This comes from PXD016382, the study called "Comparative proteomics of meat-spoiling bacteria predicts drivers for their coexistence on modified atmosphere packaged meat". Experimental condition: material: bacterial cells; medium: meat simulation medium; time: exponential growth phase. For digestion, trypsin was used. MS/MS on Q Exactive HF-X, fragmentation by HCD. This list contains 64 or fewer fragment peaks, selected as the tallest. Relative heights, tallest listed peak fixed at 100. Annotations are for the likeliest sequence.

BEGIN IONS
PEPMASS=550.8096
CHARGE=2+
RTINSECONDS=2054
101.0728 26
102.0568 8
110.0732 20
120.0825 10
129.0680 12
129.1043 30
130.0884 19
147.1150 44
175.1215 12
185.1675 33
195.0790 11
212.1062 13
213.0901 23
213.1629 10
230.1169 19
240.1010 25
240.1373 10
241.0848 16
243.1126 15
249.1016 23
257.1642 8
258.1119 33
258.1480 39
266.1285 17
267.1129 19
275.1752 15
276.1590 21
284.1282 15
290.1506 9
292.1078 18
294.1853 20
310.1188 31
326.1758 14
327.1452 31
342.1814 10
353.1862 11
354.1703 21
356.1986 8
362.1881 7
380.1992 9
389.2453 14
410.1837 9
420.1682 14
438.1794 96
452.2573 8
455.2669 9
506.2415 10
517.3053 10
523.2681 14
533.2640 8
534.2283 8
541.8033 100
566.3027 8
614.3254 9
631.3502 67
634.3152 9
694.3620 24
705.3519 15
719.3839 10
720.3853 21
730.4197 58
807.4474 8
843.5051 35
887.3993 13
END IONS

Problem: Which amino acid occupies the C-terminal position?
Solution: Lysine, written K.

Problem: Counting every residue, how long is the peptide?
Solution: Its length is 9 residues.

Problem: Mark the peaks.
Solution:
  101.07 a1+
  102.06 Imm-E
  129.10 y1-H2O+
  130.09 y1-NH3+
  147.12 y1+
  185.17 int. IV-CO
  213.16 int. IV
  230.12 a2+
  240.10 b2-H2O+
  241.08 b2-NH3+
  243.11 int. NQ
  258.11 b2+
  258.15 y2-H2O+
  276.16 y2+
  342.18 int. VNQ
  353.19 b3-H2O+
  354.17 b3-NH3+
  356.20 int. NQI
  389.25 y3+
  452.26 b4-H2O+
  455.27 int. IVNQ
  517.31 y4+
  541.80 prec-H2O++
  566.30 b5-H2O+
  614.33 y5-NH3+
  631.35 y5+
  694.36 b6-H2O+
  730.42 y6+
  807.45 b7-H2O+
  843.51 y7+

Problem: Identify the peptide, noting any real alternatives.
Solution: QEIVNQIEK
Confidence: 99%

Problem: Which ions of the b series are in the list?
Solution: b2.

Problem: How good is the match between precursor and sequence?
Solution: Calculated m/z: 550.8009; error: +15.7 ppm.

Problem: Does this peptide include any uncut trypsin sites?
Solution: Zero.

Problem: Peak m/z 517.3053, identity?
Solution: The identity of the m/z 517.3053 peak is y4+: the last 4 residues (QIEK), charge 1+.